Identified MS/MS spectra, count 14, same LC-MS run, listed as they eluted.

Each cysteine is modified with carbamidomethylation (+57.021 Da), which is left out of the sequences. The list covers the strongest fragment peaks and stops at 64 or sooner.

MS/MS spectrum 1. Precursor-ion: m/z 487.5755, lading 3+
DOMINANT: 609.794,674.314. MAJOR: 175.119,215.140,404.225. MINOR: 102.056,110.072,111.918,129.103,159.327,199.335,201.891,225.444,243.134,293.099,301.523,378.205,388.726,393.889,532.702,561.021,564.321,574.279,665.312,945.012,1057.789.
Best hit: LEANRTQEDGATR [fairly high]
Modified residues: none; Bonds covered: 5 of 12
Assigned peaks: 102.056: imm E | 175.119: y1 | 215.140: a2 | 243.134: b2 | 404.225: y4 | 574.279: y10(2+) | 609.794: y11(2+) | 665.312: y12-H2O(2+) | 674.314: y12(2+)

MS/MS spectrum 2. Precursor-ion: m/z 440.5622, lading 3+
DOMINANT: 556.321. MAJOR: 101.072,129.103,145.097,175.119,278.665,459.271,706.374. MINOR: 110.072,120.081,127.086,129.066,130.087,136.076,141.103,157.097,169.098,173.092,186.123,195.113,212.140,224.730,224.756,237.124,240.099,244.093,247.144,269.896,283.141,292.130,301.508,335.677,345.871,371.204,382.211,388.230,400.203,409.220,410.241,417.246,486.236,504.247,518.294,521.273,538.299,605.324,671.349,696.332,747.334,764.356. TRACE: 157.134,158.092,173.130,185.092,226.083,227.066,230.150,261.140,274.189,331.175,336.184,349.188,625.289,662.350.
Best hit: KTYQQDPANVR [high]
Modified residues: none; Bonds covered: 8 of 10
Assigned peaks: 101.072: imm Q | 136.076: imm Y | 158.092: y1-NH3 | 175.119: y1 | 212.140: b2-H2O | 230.150: b2 | 261.140: b4(2+) | 274.189: y2 | 278.665: y5(2+) | 283.141: internal PAN | 371.204: y3-NH3 | 382.211: internal PANV | 388.230: y3 | 400.203: y7(2+) | 459.271: y4 | 504.247: b4-NH3 | 521.273: b4 | 556.321: y5 | 671.349: y6 | 747.334: b6-NH3 | 764.356: b6

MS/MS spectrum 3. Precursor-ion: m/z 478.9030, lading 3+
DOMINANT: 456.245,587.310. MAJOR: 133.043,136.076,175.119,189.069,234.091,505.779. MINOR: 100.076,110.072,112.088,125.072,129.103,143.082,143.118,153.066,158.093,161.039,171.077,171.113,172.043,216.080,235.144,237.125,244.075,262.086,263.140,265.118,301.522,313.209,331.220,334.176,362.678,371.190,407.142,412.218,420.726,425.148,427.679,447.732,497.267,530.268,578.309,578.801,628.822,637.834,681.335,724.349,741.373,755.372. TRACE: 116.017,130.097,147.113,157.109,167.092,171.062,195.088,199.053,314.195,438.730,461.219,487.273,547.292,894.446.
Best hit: CTYVAVGHSERR [high]
Modified residues: only the fixed ones; Bonds covered: 9 of 11
Assigned peaks: 110.072: imm H | 112.088: imm R-NH3 | 133.043: a1 | 136.076: imm Y | 143.118: internal VA-CO | 157.109: y1-H2O | 158.093: y1-NH3 | 167.092: internal GH-CO | 171.113: internal VA | 175.119: y1 | 195.088: internal GH | 234.091: a2 | 235.144: internal YV-CO | 237.125: internal TY-CO | 244.075: b2-H2O | 262.086: b2 | 263.140: internal YV | 265.118: internal TY | 313.209: y2-H2O | 314.195: y2-NH3 | 331.220: y2 | 334.176: internal YVA | 362.678: y6-NH3(2+) | 371.190: y6(2+) | 407.142: b3-H2O | 412.218: y7-NH3(2+) | 420.726: y7(2+) | 425.148: b3 | 447.732: y8-NH3(2+) | 456.245: y8(2+) | 497.267: y9-NH3(2+) | 505.779: y9(2+) | 530.268: y4-NH3 | 547.292: y4 | 578.309: y10-H2O(2+) | 578.801: y10-NH3(2+) | 587.310: y10(2+) | 628.822: y11-H2O(2+) | 637.834: y11(2+) | 724.349: y6-NH3 | 741.373: y6 | 894.446: y8-NH3

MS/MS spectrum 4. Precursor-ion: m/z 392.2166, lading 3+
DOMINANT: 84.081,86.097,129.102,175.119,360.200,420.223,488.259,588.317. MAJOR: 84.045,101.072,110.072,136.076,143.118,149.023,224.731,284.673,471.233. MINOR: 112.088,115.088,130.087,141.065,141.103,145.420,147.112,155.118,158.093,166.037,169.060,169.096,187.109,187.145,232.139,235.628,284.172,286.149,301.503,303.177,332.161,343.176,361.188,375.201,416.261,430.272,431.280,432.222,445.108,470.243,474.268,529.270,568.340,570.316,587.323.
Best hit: KGYAPAVQGQR [high]
Modified residues: none; Bonds covered: 6 of 10
Assigned peaks: 84.045: imm Q-NH3 | 84.081: imm K-NH3 | 101.072: imm Q | 112.088: imm R-NH3 | 136.076: imm Y | 158.093: y1-NH3 | 169.096: b2-NH3 | 175.119: y1 | 286.149: y2-NH3 | 303.177: y2 | 332.161: b3-NH3 | 343.176: y3-NH3 | 360.200: y3 | 420.223: b4 | 471.233: y4-NH3 | 488.259: y4 | 587.323: y5 | 588.317: b6

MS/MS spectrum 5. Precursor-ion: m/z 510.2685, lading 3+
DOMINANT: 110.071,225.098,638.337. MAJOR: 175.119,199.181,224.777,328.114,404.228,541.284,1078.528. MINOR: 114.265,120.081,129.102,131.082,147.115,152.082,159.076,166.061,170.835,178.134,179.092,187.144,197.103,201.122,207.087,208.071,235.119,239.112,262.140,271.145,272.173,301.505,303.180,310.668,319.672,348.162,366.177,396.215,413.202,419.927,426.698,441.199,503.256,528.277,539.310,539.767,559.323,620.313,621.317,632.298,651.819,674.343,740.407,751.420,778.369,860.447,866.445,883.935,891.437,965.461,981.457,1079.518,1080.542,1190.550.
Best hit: LLSHPDDIPHTQR [high]
Modified residues: none; Bonds covered: 9 of 12
Assigned peaks: 110.071: imm H | 175.119: y1 | 197.103: internal SH-CO | 199.181: a2 | 201.122: internal LS | 207.087: internal SH-H2O | 225.098: internal SH | 235.119: internal HP | 239.112: internal HT | 262.140: y4-H2O(2+) | 271.145: y4(2+) | 303.180: y2 | 310.668: y5-H2O(2+) | 319.672: y5(2+) | 328.114: internal PDD | 404.228: y3 | 441.199: internal PDDI | 539.767: y9(2+) | 541.284: y4 | 621.317: y5-NH3 | 638.337: y5 | 651.819: y11(2+) | 751.420: y6 | 778.369: b7 | 866.445: y7 | 1078.528: y9

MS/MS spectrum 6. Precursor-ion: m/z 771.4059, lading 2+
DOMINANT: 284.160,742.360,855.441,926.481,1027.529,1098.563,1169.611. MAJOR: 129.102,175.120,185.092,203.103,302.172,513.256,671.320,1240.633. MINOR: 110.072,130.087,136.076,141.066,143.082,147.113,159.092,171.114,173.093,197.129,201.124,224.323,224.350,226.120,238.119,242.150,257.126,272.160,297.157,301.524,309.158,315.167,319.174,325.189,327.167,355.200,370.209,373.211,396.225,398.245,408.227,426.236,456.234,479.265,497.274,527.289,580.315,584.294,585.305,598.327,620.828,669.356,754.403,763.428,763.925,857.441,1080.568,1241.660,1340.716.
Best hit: TTVAAATALASAGHGSR [high]
Modified residues: none; Bonds covered: 14 of 16
Assigned peaks: 110.072: imm H | 143.082: internal AA | 171.114: internal VA | 173.093: internal AT | 175.120: y1 | 185.092: b2-H2O | 201.124: internal TV | 203.103: b2 | 242.150: internal VAA | 272.160: internal TVA | 284.160: b3-H2O | 302.172: b3 | 315.167: internal AAAT | 319.174: y3 | 355.200: b4-H2O | 373.211: b4 | 426.236: b5-H2O | 456.234: y4 | 497.274: b6-H2O | 513.256: y5 | 584.294: y6 | 585.305: y13(2+) | 598.327: b7-H2O | 620.828: y14(2+) | 669.356: b8-H2O | 671.320: y7 | 742.360: y8 | 855.441: y9 | 926.481: y10 | 1027.529: y11 | 1080.568: y12-H2O | 1098.563: y12 | 1169.611: y13 | 1240.633: y14

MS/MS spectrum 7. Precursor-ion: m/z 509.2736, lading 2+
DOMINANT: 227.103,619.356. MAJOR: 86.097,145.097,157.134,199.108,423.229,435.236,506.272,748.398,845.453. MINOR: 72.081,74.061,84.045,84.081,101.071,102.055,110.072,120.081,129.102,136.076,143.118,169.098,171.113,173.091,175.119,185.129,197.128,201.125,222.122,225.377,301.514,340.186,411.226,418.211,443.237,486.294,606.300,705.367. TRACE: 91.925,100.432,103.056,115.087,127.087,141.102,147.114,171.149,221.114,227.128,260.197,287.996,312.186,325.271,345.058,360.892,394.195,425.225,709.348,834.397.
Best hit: TAPELAPYR [high]
Modified residues: none; Bonds covered: 6 of 8
Assigned peaks: 74.061: a1 | 84.045: imm E-H2O | 86.097: imm L/I | 102.055: imm E | 136.076: imm Y | 141.102: internal AP-CO | 145.097: a2 | 157.134: internal LA-CO | 169.098: internal AP | 173.091: b2 | 175.119: y1 | 185.129: internal LA | 199.108: internal PE-CO | 227.103: internal PE | 340.186: internal PEL | 411.226: internal APEL | 418.211: y3-NH3 | 423.229: y7(2+) | 435.236: y3 | 506.272: y4 | 619.356: y5 | 748.398: y6 | 845.453: y7

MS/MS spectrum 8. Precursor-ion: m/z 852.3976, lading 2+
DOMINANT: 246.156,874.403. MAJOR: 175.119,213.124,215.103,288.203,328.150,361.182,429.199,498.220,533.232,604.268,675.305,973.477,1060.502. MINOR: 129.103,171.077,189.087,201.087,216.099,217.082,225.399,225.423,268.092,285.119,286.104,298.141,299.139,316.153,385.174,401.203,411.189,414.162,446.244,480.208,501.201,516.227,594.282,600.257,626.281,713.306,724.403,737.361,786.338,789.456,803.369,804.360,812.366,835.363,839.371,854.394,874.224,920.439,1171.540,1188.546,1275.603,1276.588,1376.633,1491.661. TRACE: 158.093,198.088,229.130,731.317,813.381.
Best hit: [Acetyl]-AVDTSQSVAQAAGDDAR [high]
Modified residues: acetylation on the N-terminus; Bonds covered: 14 of 16
Assigned peaks: 158.093: y1-NH3 | 171.077: internal TS-H2O | 175.119: y1 | 189.087: internal TS | 198.088: internal SQ-H2O | 213.124: b2 | 215.103: internal VD | 216.099: internal SQ | 217.082: internal DT | 229.130: y2-NH3 | 246.156: y2 | 298.141: internal VDT-H2O | 316.153: internal VDT | 328.150: b3 | 361.182: y3 | 401.203: a4 | 411.189: b4-H2O | 429.199: b4 | 498.220: b5-H2O | 516.227: b5 | 533.232: y5 | 604.268: y6 | 626.281: b6-H2O | 675.305: y7 | 713.306: b7-H2O | 731.317: b7 | 786.338: y8-NH3 | 803.369: y8 | 874.403: y9 | 973.477: y10 | 1060.502: y11 | 1188.546: y12 | 1275.603: y13 | 1376.633: y14 | 1491.661: y15

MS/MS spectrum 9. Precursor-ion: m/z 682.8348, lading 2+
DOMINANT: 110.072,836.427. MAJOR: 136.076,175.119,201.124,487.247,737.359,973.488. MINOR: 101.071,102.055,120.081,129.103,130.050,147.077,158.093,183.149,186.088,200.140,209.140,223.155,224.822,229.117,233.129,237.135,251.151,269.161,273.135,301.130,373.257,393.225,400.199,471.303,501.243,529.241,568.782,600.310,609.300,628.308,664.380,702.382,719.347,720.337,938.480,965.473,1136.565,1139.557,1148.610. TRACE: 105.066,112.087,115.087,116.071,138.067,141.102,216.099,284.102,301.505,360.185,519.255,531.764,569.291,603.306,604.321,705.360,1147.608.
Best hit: DLYHVQSEFAR [high]
Modified residues: none; Bonds covered: 7 of 10
Assigned peaks: 101.071: imm Q | 102.055: imm E | 110.072: imm H | 112.087: imm R-NH3 | 120.081: imm F | 136.076: imm Y | 158.093: y1-NH3 | 175.119: y1 | 201.124: a2 | 209.140: internal HV-CO | 216.099: internal QS | 229.117: b2 | 237.135: internal HV | 273.135: internal YH-CO | 301.130: internal YH | 393.225: y3 | 400.199: internal YHV | 487.247: y8(2+) | 501.243: a4 | 529.241: b4 | 568.782: y9(2+) | 600.310: a5 | 609.300: y5 | 628.308: b5 | 719.347: y6-H2O | 720.337: y6-NH3 | 737.359: y6 | 836.427: y7 | 973.488: y8

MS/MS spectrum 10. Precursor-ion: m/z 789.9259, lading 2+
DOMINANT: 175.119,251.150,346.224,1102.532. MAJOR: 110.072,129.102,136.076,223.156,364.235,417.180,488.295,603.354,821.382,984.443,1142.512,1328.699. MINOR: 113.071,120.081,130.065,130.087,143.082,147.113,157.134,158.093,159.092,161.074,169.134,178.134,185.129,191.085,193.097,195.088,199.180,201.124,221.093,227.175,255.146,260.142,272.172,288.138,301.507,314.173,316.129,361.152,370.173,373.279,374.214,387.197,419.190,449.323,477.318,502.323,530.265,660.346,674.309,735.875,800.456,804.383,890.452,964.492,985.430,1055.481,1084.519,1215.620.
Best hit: HLIIPDVGMDGQKR [fairly high]
Modified residues: none; Bonds covered: 6 of 13
Assigned peaks: 110.072: imm H | 158.093: y1-NH3 | 175.119: y1 | 199.180: internal LI-CO | 223.156: a2 | 227.175: internal LI | 251.150: b2 | 288.138: internal VGM | 346.224: b3-H2O | 364.235: b3 | 449.323: a4 | 477.318: b4 | 488.295: y4 | 890.452: y8 | 1084.519: y10-H2O | 1102.532: y10 | 1215.620: y11 | 1328.699: y12

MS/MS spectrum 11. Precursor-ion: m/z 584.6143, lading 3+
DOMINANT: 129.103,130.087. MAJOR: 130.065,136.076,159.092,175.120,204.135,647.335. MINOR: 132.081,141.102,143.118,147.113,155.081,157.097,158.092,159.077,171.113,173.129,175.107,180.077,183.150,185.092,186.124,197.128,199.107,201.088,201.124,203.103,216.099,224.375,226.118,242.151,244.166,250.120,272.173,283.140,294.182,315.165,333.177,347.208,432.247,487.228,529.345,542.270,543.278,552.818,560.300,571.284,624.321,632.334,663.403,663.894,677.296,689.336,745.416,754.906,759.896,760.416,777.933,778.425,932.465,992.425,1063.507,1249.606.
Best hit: TTGDKWMGDLSQVEGK [high]
Modified residues: none; Bonds covered: 11 of 15
Assigned peaks: 129.103: y1-H2O | 130.087: y1-NH3 | 147.113: y1 | 159.092: imm W | 175.107: a2 | 185.092: b2-H2O | 186.124: y2-H2O | 203.103: b2 | 204.135: y2 | 315.165: y3-H2O | 333.177: y3 | 432.247: y4 | 487.228: internal GDKW | 543.278: y5-NH3 | 560.300: y5 | 647.335: y6 | 689.336: b6 | 760.416: y7 | 932.465: y9 | 992.425: b9 | 1063.507: y10 | 1249.606: y11

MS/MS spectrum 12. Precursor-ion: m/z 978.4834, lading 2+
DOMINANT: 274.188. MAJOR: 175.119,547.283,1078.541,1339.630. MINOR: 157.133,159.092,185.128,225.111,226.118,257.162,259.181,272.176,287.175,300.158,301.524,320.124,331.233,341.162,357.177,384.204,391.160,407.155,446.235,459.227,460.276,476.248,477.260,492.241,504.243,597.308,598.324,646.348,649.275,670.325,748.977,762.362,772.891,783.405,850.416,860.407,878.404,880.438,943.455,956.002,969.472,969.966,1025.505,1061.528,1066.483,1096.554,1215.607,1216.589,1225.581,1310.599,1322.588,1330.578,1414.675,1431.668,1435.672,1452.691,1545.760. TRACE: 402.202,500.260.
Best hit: APGWLTDHPTPWPHSTR [high]
Modified residues: none; Bonds covered: 10 of 16
Assigned peaks: 159.092: imm W | 175.119: y1 | 226.118: b3 | 341.162: internal PGW | 500.260: y4 | 597.308: y5 | 772.891: y13(2+) | 783.405: y6 | 850.416: a8 | 860.407: b8-H2O | 878.404: b8 | 880.438: y7 | 969.472: parent-H2O(2+) | 969.966: parent-NH3(2+) | 1061.528: y9-NH3 | 1078.541: y9 | 1215.607: y10 | 1414.675: y12-NH3 | 1431.668: y12

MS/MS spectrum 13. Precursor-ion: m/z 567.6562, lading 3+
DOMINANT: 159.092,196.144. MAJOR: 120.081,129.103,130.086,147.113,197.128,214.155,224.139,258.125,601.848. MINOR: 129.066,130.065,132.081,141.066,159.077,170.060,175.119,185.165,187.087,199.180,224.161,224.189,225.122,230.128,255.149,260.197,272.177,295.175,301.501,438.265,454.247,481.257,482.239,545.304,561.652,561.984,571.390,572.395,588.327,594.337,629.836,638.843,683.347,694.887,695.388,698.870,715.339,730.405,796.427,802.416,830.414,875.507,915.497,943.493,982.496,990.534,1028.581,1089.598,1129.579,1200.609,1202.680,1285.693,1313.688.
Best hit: QLAWLVDRPNTFIK [high]
Modified residues: none; Bonds covered: 8 of 13
Assigned peaks: 120.081: imm F | 129.103: y1-H2O | 130.086: y1-NH3 | 147.113: y1 | 159.092: imm W | 214.155: a2 | 224.139: b2-H2O | 225.122: b2-NH3 | 230.128: internal AW-CO | 258.125: internal AW | 260.197: y2 | 295.175: b3-H2O | 438.265: y7(2+) | 481.257: b4-H2O | 482.239: b4-NH3 | 545.304: y9(2+) | 561.652: parent-H2O(3+) | 561.984: parent-NH3(3+) | 588.327: b10-H2O(2+) | 594.337: b5-H2O | 601.848: y10(2+) | 638.843: b11-H2O(2+) | 694.887: y11(2+) | 695.388: y11(2+) M+1 | 730.405: y12(2+) | 875.507: y7 | 990.534: y8 | 1089.598: y9 | 1202.680: y10

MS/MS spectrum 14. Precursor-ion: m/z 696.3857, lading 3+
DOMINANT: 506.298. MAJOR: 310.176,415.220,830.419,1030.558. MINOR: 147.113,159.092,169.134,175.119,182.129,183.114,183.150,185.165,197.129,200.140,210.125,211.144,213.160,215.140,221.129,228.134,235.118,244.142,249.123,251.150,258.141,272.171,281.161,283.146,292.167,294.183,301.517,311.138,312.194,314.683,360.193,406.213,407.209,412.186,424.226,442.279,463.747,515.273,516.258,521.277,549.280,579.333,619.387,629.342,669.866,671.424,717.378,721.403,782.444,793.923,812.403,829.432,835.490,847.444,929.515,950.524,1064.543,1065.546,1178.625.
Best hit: QVAPHLSNPLTFYLPVYK [high]
Modified residues: none; Bonds covered: 9 of 17
Assigned peaks: 147.113: y1 | 169.134: internal PV-CO | 183.150: internal PL-CO | 197.129: internal PV | 200.140: a2 | 210.125: b2-H2O | 211.144: internal PL | 215.140: internal LT | 221.129: internal TF-CO | 228.134: b2 | 235.118: internal PH | 249.123: internal TF | 251.150: internal HL | 258.141: b5-H2O(2+) | 281.161: b3-H2O | 283.146: internal FY-CO | 292.167: y2-H2O | 294.183: internal PLT-H2O | 310.176: y2 | 311.138: internal FY | 312.194: internal PLT | 314.683: b6-H2O(2+) | 360.193: internal PVY | 412.186: internal TFY | 415.220: b8-H2O(2+) | 424.226: b8(2+) | 463.747: b9-H2O(2+) | 506.298: y4 | 515.273: b5-H2O | 516.258: b5-NH3 | 521.277: internal FYLP | 549.280: internal PHLSN | 619.387: y5 | 629.342: b6-NH3 | 782.444: y6 | 829.432: b8-H2O | 830.419: b8-NH3 | 847.444: b8 | 929.515: y7 | 1030.558: y8

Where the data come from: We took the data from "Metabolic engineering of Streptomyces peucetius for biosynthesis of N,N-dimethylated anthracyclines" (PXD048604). Sample species: Streptomyces peucetius subsp. caesius. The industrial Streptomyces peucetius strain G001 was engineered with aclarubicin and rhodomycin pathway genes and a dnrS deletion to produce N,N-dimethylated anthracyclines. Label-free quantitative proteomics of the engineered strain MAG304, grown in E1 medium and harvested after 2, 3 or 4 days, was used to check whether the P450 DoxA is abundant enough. The protein sample was treated with trypsin for digestion. Fragmentation: HCD; instrument: Q Exactive HF.